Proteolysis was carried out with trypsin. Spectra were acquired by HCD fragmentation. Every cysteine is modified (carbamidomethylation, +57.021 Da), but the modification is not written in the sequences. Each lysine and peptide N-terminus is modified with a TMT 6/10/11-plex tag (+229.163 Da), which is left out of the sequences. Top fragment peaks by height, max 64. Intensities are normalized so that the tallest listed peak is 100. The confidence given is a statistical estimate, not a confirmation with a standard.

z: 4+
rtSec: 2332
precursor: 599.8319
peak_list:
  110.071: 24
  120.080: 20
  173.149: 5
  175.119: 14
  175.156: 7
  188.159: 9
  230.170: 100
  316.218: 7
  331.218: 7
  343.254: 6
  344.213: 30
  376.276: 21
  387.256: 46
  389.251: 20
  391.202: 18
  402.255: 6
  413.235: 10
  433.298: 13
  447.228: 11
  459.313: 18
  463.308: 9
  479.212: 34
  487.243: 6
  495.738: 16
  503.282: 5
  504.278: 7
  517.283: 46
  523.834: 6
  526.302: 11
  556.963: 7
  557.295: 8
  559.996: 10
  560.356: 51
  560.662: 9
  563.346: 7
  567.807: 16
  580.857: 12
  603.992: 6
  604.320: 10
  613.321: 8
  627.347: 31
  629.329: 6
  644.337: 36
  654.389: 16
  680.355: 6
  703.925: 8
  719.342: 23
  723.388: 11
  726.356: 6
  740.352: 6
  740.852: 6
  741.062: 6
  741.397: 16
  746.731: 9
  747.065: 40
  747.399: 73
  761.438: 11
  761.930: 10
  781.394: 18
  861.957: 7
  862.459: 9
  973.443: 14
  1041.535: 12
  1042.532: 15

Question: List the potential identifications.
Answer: TADSDRDVFNEKPSK, almost certain, 99%

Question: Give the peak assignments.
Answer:
* 230.170 = tag ion
* 560.356 = y3
* 517.283 = b3
* 627.347 = y12+++
* 719.342 = b5
* 376.276 = y1
* 120.080 = imm F
* 459.313 = y4++
* 654.389 = y7++
* 495.738 = b7++
* 973.443 = b7-NH3
* 580.857 = y6++
* 761.438 = y9++
* 559.996 = y10+++
* 604.320 = b4
* 463.308 = y2
* 703.925 = y8++
* 331.218 = b1
* 402.255 = b2
* 523.834 = y5++
* 740.852 = b11++ M+1
* 740.352 = b11++

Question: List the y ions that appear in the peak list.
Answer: y1, y2, y3, y4, y5, y6, y7, y8, y9, y10 and y12.

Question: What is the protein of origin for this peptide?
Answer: Peptidylprolyl isomerase domain and WD repeat-containing protein 1 (Ppwd1, Q8CEC6, Mus musculus), residues 461 to 475.

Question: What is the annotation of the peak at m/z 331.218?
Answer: Peak at m/z 331.218, assigned b1: the first residue (T), charge 1+.

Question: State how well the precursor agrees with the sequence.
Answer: Error +1.4 ppm vs. calculated m/z 599.8311.